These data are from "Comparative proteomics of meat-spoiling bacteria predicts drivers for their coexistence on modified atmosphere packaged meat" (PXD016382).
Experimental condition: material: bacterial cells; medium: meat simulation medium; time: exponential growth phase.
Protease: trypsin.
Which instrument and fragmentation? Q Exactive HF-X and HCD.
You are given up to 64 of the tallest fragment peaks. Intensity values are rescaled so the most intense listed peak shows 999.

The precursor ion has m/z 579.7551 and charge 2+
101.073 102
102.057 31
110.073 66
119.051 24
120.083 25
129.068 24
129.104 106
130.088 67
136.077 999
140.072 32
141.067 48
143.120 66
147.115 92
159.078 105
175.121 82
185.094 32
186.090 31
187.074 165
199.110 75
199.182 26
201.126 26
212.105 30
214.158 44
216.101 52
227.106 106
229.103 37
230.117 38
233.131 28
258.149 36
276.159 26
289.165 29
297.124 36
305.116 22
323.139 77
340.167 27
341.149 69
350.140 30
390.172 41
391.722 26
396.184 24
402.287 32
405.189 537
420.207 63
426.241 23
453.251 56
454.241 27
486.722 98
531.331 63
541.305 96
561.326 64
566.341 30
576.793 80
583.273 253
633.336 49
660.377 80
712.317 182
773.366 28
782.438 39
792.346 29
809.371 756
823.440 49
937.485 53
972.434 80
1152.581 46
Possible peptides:
1. GEYPEYMNR	99%
Mods: none
Formula: C50H71N13O17S
Calculated mass: 1157.4812 Da
Error: +12.5 ppm
Bonds covered: 7 of 8
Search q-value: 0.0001
Neutral mass: 1157.496 Da
Order not fixed by the main ion series: G1-E2
Fragment annotation: {"E immonium": 102.057, "Y immonium": 136.077, "a2": 159.078, "y1": 175.121, "b2": 187.074, "internal PE-CO": 199.110, "internal PE": 227.106, "y2": 289.165, "b3": 350.140, "internal EYP": 390.172, "y6-H2O²⁺": 396.184, "y6²⁺": 405.189, "y3": 420.207, "y7²⁺": 486.722, "y4": 583.273, "y5": 712.317, "y6-NH3": 792.346, "y6": 809.371, "y7": 972.434}
Likely also present: QTQIISQNYEEVRK/3 at m/z 579.31, with y1 147.115, b2 230.117, y3 402.287, y4 531.331, y5 660.377, y6 823.440, y7 937.485, y9 1152.581